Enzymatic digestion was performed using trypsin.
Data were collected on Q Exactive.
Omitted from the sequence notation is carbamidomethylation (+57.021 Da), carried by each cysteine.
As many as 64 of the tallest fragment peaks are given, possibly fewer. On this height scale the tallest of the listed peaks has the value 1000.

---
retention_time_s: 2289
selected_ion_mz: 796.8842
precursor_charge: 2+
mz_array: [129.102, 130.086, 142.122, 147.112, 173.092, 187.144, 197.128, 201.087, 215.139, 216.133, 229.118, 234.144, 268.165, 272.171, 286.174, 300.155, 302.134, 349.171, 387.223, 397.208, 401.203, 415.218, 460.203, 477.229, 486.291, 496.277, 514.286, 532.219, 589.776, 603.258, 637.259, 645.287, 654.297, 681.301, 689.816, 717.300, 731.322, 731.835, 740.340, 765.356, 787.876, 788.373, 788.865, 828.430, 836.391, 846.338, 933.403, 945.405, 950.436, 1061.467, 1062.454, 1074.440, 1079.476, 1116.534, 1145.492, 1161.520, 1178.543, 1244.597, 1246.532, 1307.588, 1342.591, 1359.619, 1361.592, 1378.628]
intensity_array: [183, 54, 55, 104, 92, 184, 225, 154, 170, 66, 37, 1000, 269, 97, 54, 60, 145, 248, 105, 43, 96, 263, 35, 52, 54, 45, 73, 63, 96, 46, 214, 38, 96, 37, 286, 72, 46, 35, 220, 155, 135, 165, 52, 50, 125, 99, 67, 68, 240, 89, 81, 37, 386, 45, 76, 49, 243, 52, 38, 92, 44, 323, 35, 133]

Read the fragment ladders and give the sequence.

The precursor ion (m/z 796.8842, charge 2+) has a neutral mass of 1591.754 Da.

y series, reading in from the C-terminus, initial value water plus a proton (19.018):
y1 147.112: +128.094 = K
y2 234.144: +87.032 = S
y3 349.171: +115.027 = maybe D
y4 477.229: +128.058 = Q
y5 637.259: +160.030 = C(+57.02)
y6 765.356: +128.097 = K
y7 836.391: +71.035 = A
y8 950.436: +114.045 = N
y9 1079.476: +129.040 = E
y10 1178.543: +99.067 = V
y11 1307.588: +129.045 = E
y12 1378.628: +71.040 = A
Intact peptide (MH+) less the final y ion: 214.13 = maybe L/I + T; order not shown

Here is the b series, read from the N-terminus and starting from a proton (1.007):
b2 215.139: +214.132 = maybe L/I + T; order not shown
b3 286.174: +71.035 = A
b4 415.218: +129.044 = E
b5 514.286: +99.068 = V
b 1116.534: +602.248 = an unread stretch
b 1244.597: +128.063 = Q
b 1359.619: +115.022 = maybe D
End of the b ladder to MH+ - H2O: 215.13 = maybe K + S; order not shown

From these steps alone: {214.132}AEVENAKCQ{115.022}SK.

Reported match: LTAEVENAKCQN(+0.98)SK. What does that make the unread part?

214.132 = LT (calculated 214.132)
115.022 = N(+0.98) (calculated 115.027)
The whole peptide comes to 1591.751 Da, against 1591.754 measured.

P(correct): 0.99
Assigned peaks:
mz,ion
234.144,y2
1079.476,y9
1359.619,b12
689.816,y12 2+
268.165,b3-H2O
415.218,b4
349.171,y3
1178.543,y10
950.436,y8
197.128,b2-H2O
740.340,y13 2+
637.259,y5
187.144,a2
129.102,y1-H2O
215.139,b2
788.373,prec-NH3 2+
765.356,y6
201.087,int(AE)
302.134,int(TAE)
787.876,prec-H2O 2+
1378.628,y12
836.391,y7
387.223,a4
147.112,y1
401.203,int(TAEV)
654.297,y11 2+
589.776,y10 2+
1307.588,y11
173.092,int(TA)
1061.467,y9-H2O
1062.454,y9-NH3
514.286,b5
933.403,y8-NH3
216.133,y2-H2O
532.219,int(KCQN(+0.98))
300.155,int(AEV)
486.291,a5
286.174,b3
130.086,y1-NH3
477.229,y4
1244.597,b11
1161.520,y10-NH3
496.277,b5-H2O
1116.534,b10
1342.591,b12-NH3
397.208,b4-H2O
645.287,y11-H2O 2+
681.301,y12-NH3 2+
229.118,int(EV)
1361.592,y12-NH3
460.203,y4-NH3